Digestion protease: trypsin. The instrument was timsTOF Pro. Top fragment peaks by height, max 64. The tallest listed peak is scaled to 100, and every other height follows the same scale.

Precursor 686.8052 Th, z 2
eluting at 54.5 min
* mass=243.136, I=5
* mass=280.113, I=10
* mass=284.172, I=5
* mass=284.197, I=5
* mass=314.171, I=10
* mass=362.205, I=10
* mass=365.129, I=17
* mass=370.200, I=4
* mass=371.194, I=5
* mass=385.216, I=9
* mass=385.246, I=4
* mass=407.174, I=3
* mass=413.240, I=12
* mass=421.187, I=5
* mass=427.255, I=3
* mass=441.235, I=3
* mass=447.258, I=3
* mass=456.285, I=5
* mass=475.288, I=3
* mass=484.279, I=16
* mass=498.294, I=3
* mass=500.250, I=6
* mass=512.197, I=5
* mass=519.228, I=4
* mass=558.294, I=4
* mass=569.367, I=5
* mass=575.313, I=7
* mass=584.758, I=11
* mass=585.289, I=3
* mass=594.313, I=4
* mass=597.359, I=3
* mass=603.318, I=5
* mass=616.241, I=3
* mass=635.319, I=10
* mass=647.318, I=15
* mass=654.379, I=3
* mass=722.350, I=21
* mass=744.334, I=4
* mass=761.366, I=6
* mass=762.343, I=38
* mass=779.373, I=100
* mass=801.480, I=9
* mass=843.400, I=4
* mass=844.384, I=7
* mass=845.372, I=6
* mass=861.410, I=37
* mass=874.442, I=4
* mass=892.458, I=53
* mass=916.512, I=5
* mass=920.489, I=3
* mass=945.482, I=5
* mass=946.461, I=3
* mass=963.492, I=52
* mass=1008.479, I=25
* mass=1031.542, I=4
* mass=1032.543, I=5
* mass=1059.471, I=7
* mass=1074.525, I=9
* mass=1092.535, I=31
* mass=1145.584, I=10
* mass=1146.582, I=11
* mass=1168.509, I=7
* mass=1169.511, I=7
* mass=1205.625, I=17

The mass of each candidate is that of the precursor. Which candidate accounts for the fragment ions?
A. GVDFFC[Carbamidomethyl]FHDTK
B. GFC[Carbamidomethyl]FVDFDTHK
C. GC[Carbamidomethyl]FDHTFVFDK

B, which is GFC[Carbamidomethyl]FVDFDTHK. Ion matches (b and y): 2 for A, 11 for B and 2 for C.

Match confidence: high
Ions assigned: 284.172 is y2, 365.129 is b3, 385.216 is y3, 407.174 is internal C[Carbamidomethyl]FV, 500.250 is y4, 512.197 is b4, 584.758 is y9++, 647.318 is y5, 744.334 is y6-H2O, 762.343 is y6, 843.400 is y7-H2O, 844.384 is y7-NH3, 861.410 is y7, 1008.479 is y8, 1168.509 is y9, 1169.511 is y9 iso1